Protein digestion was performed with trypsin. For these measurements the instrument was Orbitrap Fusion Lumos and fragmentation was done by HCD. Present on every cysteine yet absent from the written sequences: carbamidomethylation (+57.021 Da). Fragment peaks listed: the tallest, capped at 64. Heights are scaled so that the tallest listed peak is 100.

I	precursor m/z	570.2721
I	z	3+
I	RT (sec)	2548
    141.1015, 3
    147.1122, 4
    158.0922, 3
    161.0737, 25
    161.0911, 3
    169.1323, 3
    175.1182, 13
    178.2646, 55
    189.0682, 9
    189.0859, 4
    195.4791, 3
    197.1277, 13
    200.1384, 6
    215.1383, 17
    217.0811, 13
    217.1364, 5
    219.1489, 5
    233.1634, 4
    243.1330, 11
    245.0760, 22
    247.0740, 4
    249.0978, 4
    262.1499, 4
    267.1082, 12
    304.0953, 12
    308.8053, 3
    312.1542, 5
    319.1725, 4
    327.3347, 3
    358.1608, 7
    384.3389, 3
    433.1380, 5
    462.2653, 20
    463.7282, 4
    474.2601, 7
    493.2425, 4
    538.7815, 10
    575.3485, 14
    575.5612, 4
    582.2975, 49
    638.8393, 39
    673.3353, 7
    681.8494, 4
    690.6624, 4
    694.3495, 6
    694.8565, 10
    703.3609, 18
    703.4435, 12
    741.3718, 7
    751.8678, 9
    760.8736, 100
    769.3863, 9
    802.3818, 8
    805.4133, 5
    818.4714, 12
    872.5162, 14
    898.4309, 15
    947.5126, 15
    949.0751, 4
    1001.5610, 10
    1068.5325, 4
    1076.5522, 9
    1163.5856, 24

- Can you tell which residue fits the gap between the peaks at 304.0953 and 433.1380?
  The spacing of 129.0427 matches glutamate (E), whose residue mass is 129.0426.

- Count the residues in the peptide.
  Number of residues: 15.

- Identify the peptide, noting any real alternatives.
  GMDELSEEDKLTVSR
Reliability: 99%
Other possibilities: none

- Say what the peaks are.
  y(13)^2 (760.8736); y(10)^2 (582.2975); y(11)^2 (638.8393); a(2) (161.0737); y(10) (1163.5856); DE internal (245.0760); y(4) (462.2653); y(12)^2 (703.3609); LT internal (215.1383); y(8) (947.5126); y(5) (575.3485); LT-18 internal (197.1277); SE internal (217.0811); y(1) (175.1182); y(6) (703.4435); y(7) (818.4714); b(3) (304.0953); EL internal (243.1330); y(12)-18^2 iso1 (694.8565); y(9)^2 (538.7815); y(9) (1076.5522); y(13)-18^2 (751.8678); b(2) (189.0682); DEL internal (358.1608); y(8)^2 (474.2601); y(12)-18^2 (694.3495); b(4) (433.1380); MD internal (247.0740); SE-28 internal (189.0859); y(2) (262.1499); y(1)-17 (158.0922)